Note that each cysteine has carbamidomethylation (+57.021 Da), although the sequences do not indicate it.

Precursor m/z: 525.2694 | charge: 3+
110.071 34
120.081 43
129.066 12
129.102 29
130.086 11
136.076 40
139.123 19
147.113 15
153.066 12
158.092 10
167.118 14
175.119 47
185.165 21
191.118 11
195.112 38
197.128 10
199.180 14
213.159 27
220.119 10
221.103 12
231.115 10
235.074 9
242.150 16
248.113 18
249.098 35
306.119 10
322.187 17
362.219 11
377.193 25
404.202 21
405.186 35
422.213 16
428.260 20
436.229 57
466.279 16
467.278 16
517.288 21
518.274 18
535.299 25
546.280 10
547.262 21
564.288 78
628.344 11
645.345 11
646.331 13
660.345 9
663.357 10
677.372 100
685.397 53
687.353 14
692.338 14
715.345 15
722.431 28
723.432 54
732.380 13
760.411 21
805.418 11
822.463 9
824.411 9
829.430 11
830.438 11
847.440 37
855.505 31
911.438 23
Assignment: QHGVLQSM[Oxidation]LQNFR (prob. 0.99)
Error: +2.1 ppm; Cleavages seen: 9 of 12; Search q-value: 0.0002; Taxon: Mus musculus; Precursor neutral mass: 1572.786 Da
Interpreted peaks: 677.372 [y5+] | 564.288 [y4+] | 436.229 [y3+] | 175.119 [y1+] | 120.081 [Imm-F] | 847.440 [y7-CH4SO+] | 249.098 [b2-NH3+] | 405.186 [b4-NH3+] | 110.071 [Imm-H] | 213.159 [internal VL] | 535.299 [b5+] | 911.438 [y7+] | 547.262 [y4-NH3+] | 760.411 [y6-CH4SO+] | 185.165 [internal VL-CO] | 517.288 [b5-H2O+] | 404.202 [b4-H2O+] | 248.113 [b2-H2O+] | 518.274 [b5-NH3+] | 322.187 [y2+] | 242.150 [internal LQ] | 422.213 [b4+] | 732.380 [b7-H2O+] | 646.331 [b6-NH3+] | 645.345 [b6-H2O+] | 663.357 [b6+] | 306.119 [b3-NH3+] | 546.280 [y4-H2O+] | 158.092 [y1-NH3+] | 235.074 [internal SM[Oxidation]] | 660.345 [y5-NH3+] | 824.411 [y6+]

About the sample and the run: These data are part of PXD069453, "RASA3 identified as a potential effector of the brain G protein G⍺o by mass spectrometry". The specimen is from Mus musculus. Sample conditions: material: whole brain lysate immunoprecipitate; treatment: anti-Gαo IP, GTPγS; dose: 100 µM nucleotide; extract: gel plug in-gel tryptic digest. Protease: trypsin. How were the spectra acquired? On Q Exactive Plus, using HCD.